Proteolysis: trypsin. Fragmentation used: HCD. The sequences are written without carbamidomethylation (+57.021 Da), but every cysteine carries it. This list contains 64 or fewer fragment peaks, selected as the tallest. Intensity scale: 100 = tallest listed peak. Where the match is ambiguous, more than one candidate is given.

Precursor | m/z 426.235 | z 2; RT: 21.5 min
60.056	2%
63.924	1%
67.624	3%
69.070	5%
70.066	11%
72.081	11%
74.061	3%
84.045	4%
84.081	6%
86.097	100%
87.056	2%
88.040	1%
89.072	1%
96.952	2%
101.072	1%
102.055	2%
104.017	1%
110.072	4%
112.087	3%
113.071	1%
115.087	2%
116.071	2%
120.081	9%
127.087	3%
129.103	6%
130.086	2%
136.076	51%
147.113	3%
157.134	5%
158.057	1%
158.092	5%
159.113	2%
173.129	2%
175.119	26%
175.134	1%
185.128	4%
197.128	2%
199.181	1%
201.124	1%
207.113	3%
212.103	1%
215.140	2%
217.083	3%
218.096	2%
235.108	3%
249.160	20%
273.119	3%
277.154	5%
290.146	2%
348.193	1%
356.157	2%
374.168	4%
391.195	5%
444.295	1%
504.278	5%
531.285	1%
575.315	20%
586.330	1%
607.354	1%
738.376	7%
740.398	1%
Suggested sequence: IYAITDR (confident, 99%)
Share of listed intensity explained: 74% | Bonds covered: 6 of 6 | Residues the ladder does not order: none
Matched peaks: 86.097 (immonium L/I), 136.076 (immonium Y), 175.119 (y1), 575.315 (y5), 249.160 (a2), 738.376 (y6), 277.154 (b2), 157.134 (int. AI-28), 504.278 (y4), 158.092 (y1-17), 391.195 (y3), 374.168 (y3-17), 185.128 (int. AI), 217.083 (int. TD), 273.119 (y2-17), 112.087 (immonium R-17), 235.108 (int. YA), 207.113 (int. YA-28), 74.061 (immonium T), 290.146 (y2), 215.140 (int. IT), 197.128 (int. IT-18), 88.040 (immonium D), 348.193 (b3)